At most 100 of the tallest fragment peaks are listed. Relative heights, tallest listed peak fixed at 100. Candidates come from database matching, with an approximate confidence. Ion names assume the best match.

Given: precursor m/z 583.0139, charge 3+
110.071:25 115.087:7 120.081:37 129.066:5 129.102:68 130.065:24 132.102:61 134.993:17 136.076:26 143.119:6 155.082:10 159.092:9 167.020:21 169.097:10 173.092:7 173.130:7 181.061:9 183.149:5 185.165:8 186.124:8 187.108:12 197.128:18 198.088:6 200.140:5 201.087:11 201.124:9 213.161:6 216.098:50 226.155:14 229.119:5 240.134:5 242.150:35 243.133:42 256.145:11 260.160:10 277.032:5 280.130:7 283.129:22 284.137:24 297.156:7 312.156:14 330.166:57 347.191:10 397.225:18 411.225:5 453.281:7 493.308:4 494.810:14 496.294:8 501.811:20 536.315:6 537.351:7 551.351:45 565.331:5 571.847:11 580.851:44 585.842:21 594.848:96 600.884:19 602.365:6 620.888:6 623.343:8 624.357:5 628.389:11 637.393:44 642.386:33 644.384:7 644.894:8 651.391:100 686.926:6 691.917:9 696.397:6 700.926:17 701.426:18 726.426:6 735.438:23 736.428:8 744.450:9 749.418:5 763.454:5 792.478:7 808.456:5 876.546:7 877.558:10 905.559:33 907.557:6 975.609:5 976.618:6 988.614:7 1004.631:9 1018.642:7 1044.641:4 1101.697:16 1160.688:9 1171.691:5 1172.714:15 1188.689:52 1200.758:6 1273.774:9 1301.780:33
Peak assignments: 132.10 y1+; 260.16 y2+; 347.19 y3+; 201.09 b2+; 792.48 b7+; 905.56 b8+; 453.28 b8++; 501.81 b9++; 1188.69 b10+; 594.85 b10++; 1301.78 b11+; 651.39 b11++; 700.93 b12++; 744.45 b13++; 242.15 y2-H2O+; 243.13 y2-NH3+; 330.17 y3-NH3+; 280.13 b3-H2O+; 585.84 b10-H2O++; 642.39 b11-H2O++; 691.92 b12-H2O++; 735.44 b13-H2O++; 173.09 a2+; 877.56 a8+; 1160.69 a10+; 1273.77 a11+; 169.10 internal-VS-H2O; 185.17 internal-LV-CO; 187.11 internal-VS; 198.09 internal-SQ-H2O; 213.16 internal-LV; 216.10 internal-SQ; 226.16 internal-PK; 256.15 internal-PW-CO; 284.14 internal-PW; 397.23 internal-LPW; 496.29 internal-PWLV; 159.09 W immonium; 701.43 b12++ 13C
Sequences that fit:
* (+42.01)-GTPKPRILPWLVSQL, probability 99%
Mods: acetylation on the N-terminus
Chemical formula: C83H135N21O20
Calculated mass: 1746.0192 Da
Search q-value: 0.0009
Measured neutral mass: 1746.020 Da

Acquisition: The study covers Escherichia coli and Homo sapiens. Recorded for this sample: strain: A549; material: cells. Take into account that no protease digestion was applied to these peptides. The fragmentation method was HCD, and the measurements were made on Orbitrap Exploris 480.